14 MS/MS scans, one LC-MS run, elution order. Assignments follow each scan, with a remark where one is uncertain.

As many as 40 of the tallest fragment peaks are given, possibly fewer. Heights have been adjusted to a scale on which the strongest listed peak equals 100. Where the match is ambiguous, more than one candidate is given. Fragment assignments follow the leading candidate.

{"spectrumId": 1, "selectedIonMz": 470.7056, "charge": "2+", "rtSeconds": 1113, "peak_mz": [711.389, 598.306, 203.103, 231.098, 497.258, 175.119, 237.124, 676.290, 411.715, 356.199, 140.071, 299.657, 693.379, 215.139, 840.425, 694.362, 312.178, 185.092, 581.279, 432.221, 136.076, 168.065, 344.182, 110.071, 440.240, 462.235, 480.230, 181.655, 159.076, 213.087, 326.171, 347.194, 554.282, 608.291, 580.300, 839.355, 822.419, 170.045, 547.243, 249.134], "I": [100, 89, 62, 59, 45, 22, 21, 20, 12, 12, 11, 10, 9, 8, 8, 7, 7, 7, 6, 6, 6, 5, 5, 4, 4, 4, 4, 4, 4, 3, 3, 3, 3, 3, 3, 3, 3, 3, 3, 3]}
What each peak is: [(136.076, "imm. Y"), (175.119, "y1"), (237.124, "a2"), (432.221, "y3"), (547.243, "y4"), (676.290, "y5"), (839.355, "y6")]
Peptide call: TYEDQER, good
Chemical formula: C38H57N11O17; Intensity explained: 14%; Protein's organism: Mycobacterium tuberculosis
Probable second peptide in the scan: TELTGQHR [z=2] - b2 231.098, y2 312.178, b3 344.182, y3 440.240, y4 497.258, y5 598.306, y6 711.389

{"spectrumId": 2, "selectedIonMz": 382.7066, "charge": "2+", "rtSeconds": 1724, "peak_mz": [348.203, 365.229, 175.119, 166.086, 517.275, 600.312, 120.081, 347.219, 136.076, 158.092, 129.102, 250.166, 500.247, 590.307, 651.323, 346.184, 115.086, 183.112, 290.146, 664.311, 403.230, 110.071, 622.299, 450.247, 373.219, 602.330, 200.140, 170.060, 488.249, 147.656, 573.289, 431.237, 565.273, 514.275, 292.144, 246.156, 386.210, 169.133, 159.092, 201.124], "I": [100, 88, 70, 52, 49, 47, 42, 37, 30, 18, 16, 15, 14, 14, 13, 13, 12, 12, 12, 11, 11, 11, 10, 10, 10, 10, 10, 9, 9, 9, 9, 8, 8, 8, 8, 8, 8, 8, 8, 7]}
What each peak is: [(136.076, "imm. Y"), (158.092, "y1-17"), (175.119, "y1"), (431.237, "y4"), (651.323, "y6")]
Peptide call: LGYAANR, good
Chemical formula: C33H53N11O10; Intensity explained: 17%; Protein's organism: Mycobacterium tuberculosis

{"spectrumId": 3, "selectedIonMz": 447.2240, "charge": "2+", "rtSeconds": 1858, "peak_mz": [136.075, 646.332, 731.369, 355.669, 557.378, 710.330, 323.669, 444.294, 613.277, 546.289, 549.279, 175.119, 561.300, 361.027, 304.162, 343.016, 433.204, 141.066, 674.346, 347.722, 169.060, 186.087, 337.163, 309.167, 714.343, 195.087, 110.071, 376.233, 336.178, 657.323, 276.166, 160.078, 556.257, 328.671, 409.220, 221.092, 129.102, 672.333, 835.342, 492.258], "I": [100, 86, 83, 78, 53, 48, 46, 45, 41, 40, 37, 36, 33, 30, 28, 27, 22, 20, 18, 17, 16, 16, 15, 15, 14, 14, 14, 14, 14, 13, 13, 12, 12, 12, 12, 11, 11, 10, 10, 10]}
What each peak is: [(129.102, "y1-18")]
Peptide call: MTADLQSK, tentative
Probable second peptide in the scan: YGQLEER [z=2] - y1 175.119, b2 221.092, y2 304.162, y3 433.204, y4 546.289, y5 674.346, y6 731.369

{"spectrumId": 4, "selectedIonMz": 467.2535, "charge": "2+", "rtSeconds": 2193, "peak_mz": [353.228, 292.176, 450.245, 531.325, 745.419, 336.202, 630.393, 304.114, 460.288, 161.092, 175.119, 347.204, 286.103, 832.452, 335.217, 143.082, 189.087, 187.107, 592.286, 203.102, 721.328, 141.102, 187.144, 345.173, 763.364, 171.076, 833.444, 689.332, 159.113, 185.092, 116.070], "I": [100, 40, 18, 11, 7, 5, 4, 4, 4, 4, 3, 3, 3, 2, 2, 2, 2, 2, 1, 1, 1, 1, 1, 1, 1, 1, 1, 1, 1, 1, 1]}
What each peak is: [(161.092, "a2"), (171.076, "b2-18"), (175.119, "y1"), (189.087, "b2"), (286.103, "b3-18"), (304.114, "b3"), (347.204, "y3"), (460.288, "y4"), (531.325, "y5"), (630.393, "y6"), (745.419, "y7"), (832.452, "y8")]
Peptide call: TSDVALATR, firm
Chemical formula: C38H68N12O15; Intensity explained: 20%; Protein's organism: Mycobacterium tuberculosis

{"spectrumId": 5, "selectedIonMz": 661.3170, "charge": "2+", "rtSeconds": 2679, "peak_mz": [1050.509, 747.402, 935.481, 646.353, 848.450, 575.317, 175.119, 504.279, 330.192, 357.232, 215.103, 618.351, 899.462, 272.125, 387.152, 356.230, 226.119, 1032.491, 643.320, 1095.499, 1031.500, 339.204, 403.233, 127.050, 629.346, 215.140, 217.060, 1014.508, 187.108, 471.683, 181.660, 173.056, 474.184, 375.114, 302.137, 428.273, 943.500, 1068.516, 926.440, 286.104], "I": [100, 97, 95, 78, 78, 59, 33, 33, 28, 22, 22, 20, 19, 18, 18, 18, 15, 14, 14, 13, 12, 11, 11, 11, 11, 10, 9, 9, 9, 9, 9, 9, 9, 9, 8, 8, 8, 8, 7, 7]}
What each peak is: [(173.056, "b2"), (175.119, "y1"), (187.108, "internal DV-28"), (215.103, "internal DV"), (215.140, "internal TL"), (272.125, "b3"), (302.137, "internal VDS"), (387.152, "b4"), (403.233, "y3"), (474.184, "b5"), (504.279, "y4"), (575.317, "y5"), (646.353, "y6"), (747.402, "y7"), (848.450, "y8"), (935.481, "y9"), (1032.491, "b11"), (1050.509, "y10")]
Peptide call: GDVDSTTAATLDR, firm
Chemical formula: C52H88N16O24; Intensity explained: 72%; Protein's organism: Mycobacterium tuberculosis

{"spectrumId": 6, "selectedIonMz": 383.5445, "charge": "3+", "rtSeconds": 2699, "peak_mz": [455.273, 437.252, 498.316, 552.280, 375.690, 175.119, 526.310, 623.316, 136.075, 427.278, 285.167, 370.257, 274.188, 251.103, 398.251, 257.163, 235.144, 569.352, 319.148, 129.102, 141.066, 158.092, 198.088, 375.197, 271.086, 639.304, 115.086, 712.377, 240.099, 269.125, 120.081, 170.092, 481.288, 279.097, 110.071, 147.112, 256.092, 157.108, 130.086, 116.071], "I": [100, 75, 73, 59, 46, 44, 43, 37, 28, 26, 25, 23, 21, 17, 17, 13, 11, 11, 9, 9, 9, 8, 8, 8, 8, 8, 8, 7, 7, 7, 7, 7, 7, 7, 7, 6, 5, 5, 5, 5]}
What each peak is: [(136.075, "imm. Y"), (157.108, "y1-18"), (158.092, "y1-17"), (175.119, "y1"), (251.103, "internal DY-28"), (257.163, "y2-17"), (274.188, "y2"), (279.097, "internal DY"), (285.167, "b3"), (370.257, "a4"), (398.251, "b4"), (427.278, "a5"), (437.252, "y3"), (455.273, "b5"), (498.316, "a6"), (526.310, "b6"), (552.280, "y4"), (623.316, "y5"), (712.377, "b8")]
Peptide call: RAGLGAADYVR, firm
Chemical formula: C49H81N17O15; Intensity explained: 76%; Protein's organism: Mycobacterium tuberculosis

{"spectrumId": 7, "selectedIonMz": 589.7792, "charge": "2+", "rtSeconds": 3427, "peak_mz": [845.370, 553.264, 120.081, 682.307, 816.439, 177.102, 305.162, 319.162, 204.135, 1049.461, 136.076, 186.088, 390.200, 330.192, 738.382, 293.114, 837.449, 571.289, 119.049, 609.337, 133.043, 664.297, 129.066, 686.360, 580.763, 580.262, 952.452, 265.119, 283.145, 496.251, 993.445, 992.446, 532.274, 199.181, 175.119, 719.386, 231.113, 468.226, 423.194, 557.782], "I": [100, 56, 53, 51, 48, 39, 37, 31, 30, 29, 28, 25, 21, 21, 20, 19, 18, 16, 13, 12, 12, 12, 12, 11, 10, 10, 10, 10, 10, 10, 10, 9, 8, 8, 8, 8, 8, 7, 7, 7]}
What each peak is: [(133.043, "imm. C(cam)"), (136.076, "imm. Y"), (175.119, "y1"), (580.763, "p-18(2+)"), (719.386, "y6"), (816.439, "y7")]
Peptide call: MAC[Carbamidomethyl]PYLNPGR, good
Chemical formula: C50H79N15O14S2; Intensity explained: 13%; Protein's organism: Mycobacterium tuberculosis
Probable second peptide in the scan: GAGFYEYADGK [z=2] - b2 129.066, b3 186.088, y2 204.135, y3 319.162, y4 390.200, y5 553.264, y6 682.307, y7 845.370, y9 1049.461

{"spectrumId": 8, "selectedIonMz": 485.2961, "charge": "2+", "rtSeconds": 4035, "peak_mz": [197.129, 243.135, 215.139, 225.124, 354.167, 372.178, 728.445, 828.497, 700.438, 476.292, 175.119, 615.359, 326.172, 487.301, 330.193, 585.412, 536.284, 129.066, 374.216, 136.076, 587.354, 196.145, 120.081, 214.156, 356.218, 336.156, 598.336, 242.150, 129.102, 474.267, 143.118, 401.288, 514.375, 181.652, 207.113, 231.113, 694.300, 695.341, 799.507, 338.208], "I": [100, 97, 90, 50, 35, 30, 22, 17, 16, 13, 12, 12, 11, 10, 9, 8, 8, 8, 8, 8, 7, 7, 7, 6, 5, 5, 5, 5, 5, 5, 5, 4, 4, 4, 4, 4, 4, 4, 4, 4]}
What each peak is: [(175.119, "y1"), (214.156, "a2"), (225.124, "b2-17"), (242.150, "b2"), (338.208, "b3-17"), (374.216, "y3"), (476.292, "p-18(2+)"), (487.301, "y4"), (598.336, "y5-17"), (615.359, "y5"), (728.445, "y6")]
Peptide call: QLLQLAQR, firm
Chemical formula: C42H76N14O12; Intensity explained: 22%; Protein's organism: Mycobacterium tuberculosis
Probable second peptide in the scan: AAGADALIIR [z=2] - y3 401.288, y4 514.375, y5 585.412, y6 700.438, y8 828.497

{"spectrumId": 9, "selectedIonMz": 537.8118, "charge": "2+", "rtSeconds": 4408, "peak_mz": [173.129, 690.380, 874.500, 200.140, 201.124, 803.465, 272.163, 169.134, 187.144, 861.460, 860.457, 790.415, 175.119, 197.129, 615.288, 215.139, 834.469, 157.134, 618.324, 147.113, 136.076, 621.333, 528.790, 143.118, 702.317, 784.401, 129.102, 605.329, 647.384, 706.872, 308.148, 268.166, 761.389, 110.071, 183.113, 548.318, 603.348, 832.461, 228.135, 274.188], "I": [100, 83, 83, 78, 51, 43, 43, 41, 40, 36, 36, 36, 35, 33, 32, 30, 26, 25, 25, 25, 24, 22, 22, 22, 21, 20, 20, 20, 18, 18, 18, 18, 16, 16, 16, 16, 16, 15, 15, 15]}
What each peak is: [(173.129, "a2"), (175.119, "y1"), (183.113, "b2-18"), (201.124, "b2"), (272.163, "b3"), (274.188, "y2"), (603.348, "y5"), (690.380, "y6"), (803.465, "y7"), (874.500, "y8")]
Peptide call: SLALSEVTVR, firm
Chemical formula: C46H83N13O16; Intensity explained: 38%; Protein's organism: Mycobacterium tuberculosis

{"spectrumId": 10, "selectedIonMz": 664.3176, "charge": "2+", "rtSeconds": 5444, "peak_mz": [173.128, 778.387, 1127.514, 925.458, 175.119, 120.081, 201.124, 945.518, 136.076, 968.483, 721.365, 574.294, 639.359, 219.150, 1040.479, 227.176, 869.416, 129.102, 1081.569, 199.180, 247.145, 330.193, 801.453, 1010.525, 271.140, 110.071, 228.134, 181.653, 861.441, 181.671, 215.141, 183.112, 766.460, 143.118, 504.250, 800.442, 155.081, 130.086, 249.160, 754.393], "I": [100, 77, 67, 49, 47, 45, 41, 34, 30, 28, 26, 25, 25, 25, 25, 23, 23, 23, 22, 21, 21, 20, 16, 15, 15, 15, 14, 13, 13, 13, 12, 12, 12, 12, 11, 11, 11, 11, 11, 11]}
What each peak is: [(120.081, "imm. F"), (173.128, "a2"), (175.119, "y1"), (183.112, "b2-18"), (201.124, "b2"), (574.294, "y5"), (721.365, "y6"), (778.387, "y7"), (925.458, "y8"), (1040.479, "y9"), (1127.514, "y10")]
Peptide call: SLSDFGFANVDR, firm
Chemical formula: C58H86N16O20; Intensity explained: 50%; Protein's organism: Mycobacterium tuberculosis

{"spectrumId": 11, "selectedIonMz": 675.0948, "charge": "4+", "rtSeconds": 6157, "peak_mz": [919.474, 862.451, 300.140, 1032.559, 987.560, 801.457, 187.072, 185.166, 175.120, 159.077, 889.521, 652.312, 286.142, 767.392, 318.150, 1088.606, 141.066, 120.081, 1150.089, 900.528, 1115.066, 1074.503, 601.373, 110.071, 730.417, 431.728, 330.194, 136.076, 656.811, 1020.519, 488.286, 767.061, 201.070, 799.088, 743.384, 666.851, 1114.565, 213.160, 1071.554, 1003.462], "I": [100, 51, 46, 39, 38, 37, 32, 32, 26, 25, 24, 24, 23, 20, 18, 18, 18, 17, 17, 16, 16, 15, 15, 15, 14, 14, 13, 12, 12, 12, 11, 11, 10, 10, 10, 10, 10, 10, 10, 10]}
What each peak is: [(110.071, "imm. H"), (120.081, "imm. F"), (159.077, "a2"), (175.120, "y1"), (185.166, "internal VI-28"), (187.072, "b2"), (213.160, "internal VI"), (286.142, "b3"), (488.286, "y4"), (601.373, "y5"), (730.417, "y6"), (743.384, "y20(3+)"), (767.061, "y21(3+)"), (767.392, "y21(3+) M+1"), (801.457, "y7"), (900.528, "y8"), (987.560, "y9"), (1020.519, "y18(2+)"), (1088.606, "y10"), (1114.565, "y20(2+)"), (1115.066, "y20(2+) M+1"), (1150.089, "y21(2+)")]
Peptide call: GEVIASTFDRPPSDHTSVAELAIER, firm
Chemical formula: C116H185N33O41; Intensity explained: 49%; Protein's organism: Mycobacterium tuberculosis
Probable second peptide in the scan: MSVLGPLGESFGR [z=2] - b3 318.150, y6 652.312, y8 862.451, y9 919.474, y10 1032.559

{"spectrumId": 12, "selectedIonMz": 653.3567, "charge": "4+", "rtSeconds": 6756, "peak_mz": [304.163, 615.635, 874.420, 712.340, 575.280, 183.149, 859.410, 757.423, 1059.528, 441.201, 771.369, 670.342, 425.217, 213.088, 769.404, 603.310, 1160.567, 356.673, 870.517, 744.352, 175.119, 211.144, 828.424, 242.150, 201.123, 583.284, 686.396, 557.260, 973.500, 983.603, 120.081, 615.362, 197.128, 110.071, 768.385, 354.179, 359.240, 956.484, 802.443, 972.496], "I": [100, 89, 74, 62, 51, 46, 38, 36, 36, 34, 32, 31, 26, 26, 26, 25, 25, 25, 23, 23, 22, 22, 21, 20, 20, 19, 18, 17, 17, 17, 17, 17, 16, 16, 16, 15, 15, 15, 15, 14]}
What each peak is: [(175.119, "y1"), (615.362, "y6"), (686.396, "y7"), (870.517, "y9"), (983.603, "y10")]
Peptide call: ADIQTVC[Carbamidomethyl]LGQAASAAAVLLAAGTPGKR, tentative

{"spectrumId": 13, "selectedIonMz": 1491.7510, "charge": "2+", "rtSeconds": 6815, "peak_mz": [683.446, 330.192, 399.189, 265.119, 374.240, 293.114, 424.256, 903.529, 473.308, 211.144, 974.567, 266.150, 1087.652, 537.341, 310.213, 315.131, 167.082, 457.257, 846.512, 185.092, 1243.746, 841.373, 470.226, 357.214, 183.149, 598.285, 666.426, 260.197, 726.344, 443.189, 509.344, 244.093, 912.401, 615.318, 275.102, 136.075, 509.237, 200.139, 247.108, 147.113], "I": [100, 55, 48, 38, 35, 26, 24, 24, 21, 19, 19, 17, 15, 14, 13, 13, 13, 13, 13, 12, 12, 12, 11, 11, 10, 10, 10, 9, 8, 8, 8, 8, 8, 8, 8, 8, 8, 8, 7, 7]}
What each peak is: [(136.075, "imm. Y"), (147.113, "y1"), (167.082, "internal PS-18"), (183.149, "internal IP-28"), (185.092, "internal PS"), (211.144, "internal IP"), (244.093, "internal QD"), (260.197, "y2"), (265.119, "a2"), (275.102, "b2-18"), (293.114, "b2"), (310.213, "internal PLV"), (315.131, "internal AQD"), (357.214, "y3-17"), (374.240, "y3"), (399.189, "internal PSVD"), (424.256, "internal PLVN"), (470.226, "internal PSVDA"), (473.308, "y4"), (537.341, "internal PLVNL"), (683.446, "y6"), (846.512, "y7"), (903.529, "y8"), (974.567, "y9"), (1087.652, "y10"), (1243.746, "y12")]
Peptide call: EYIPSVDAGAQDAMQYGVLAGYPLVNLK, good
Chemical formula: C135H208N32O42S; Intensity explained: 75%; Protein's organism: Mycobacterium tuberculosis

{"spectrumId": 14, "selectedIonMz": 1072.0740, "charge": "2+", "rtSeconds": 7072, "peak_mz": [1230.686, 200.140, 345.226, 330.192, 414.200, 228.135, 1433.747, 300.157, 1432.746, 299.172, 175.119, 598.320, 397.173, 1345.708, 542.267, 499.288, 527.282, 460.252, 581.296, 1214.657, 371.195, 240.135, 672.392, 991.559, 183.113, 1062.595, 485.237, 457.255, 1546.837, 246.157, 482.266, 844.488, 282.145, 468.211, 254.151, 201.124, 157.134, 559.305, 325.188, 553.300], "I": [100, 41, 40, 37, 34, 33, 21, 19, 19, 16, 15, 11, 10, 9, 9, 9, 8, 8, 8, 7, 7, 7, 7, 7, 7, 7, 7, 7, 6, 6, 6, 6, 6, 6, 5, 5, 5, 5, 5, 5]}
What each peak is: [(175.119, "y1"), (183.113, "internal IS-18"), (200.140, "a2"), (201.124, "internal IS"), (228.135, "b2"), (240.135, "internal PAA"), (246.157, "y2"), (282.145, "b3-17"), (299.172, "b3"), (300.157, "internal LAD"), (345.226, "y3"), (371.195, "internal ADIA"), (397.173, "b4-17"), (414.200, "b4"), (460.252, "y4"), (499.288, "a5"), (527.282, "b5"), (581.296, "b6-17"), (598.320, "b6"), (844.488, "y8"), (991.559, "y9"), (1062.595, "y10"), (1230.686, "y12"), (1345.708, "y13"), (1432.746, "y14"), (1433.747, "y14 M+1")]
Peptide call: NLADIAISDPAAFTALVDVAR, firm
Chemical formula: C95H155N25O31; Intensity explained: 80%; Protein's organism: Mycobacterium tuberculosis

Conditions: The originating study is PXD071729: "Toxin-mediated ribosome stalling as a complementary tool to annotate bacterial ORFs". The sample was obtained from Mycobacterium tuberculosis H37Rv. Digested with trypsin. The data come from Orbitrap Eclipse.